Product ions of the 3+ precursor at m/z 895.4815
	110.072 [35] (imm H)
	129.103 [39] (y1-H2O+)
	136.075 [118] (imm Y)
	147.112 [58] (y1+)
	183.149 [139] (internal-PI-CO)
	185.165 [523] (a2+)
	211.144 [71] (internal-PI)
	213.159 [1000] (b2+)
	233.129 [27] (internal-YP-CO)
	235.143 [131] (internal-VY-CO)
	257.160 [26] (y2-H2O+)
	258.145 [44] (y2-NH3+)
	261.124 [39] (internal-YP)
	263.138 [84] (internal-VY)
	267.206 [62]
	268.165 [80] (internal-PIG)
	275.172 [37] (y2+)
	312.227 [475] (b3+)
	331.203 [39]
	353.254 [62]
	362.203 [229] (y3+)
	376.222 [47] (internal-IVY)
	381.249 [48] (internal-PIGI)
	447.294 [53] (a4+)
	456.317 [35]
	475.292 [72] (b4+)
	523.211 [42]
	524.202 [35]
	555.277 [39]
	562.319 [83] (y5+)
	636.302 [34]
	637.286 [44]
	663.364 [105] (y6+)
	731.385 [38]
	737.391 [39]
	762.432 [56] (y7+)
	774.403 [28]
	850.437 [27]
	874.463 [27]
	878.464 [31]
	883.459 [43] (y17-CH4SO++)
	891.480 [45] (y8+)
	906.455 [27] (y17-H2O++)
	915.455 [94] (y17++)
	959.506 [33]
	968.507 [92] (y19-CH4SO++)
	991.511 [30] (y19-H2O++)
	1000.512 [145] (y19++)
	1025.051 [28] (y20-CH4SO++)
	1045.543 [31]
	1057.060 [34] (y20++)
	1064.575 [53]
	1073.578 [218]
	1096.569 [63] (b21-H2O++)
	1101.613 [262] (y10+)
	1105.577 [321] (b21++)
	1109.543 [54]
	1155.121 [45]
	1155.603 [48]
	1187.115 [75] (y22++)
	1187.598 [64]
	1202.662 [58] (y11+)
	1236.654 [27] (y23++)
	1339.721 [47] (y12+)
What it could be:
  VIVYPIGIGQTGM[+15.9949]HTPLEVTSISQK (almost certain)
Modified residues: oxidation on M13 | Cleavages seen: 17 of 24 | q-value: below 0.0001 | Measured neutral mass: 2683.423 Da | Residues the ladder does not order: V1-I2, G7-I8, G9-M13, P16-L17

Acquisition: Digested with trypsin. MS instrument: Q Exactive | fragmentation: HCD.